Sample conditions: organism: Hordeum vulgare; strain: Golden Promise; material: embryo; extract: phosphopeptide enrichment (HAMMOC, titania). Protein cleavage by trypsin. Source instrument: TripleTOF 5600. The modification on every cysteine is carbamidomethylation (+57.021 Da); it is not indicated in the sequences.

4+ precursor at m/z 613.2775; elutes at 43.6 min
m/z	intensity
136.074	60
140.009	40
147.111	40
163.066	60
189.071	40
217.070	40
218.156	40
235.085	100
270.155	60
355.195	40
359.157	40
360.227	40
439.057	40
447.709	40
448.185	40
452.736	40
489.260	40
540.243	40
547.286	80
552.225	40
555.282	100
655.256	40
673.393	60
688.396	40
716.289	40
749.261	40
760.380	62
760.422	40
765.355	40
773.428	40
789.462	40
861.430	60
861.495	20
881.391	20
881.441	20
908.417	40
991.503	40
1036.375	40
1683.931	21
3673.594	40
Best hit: unassigned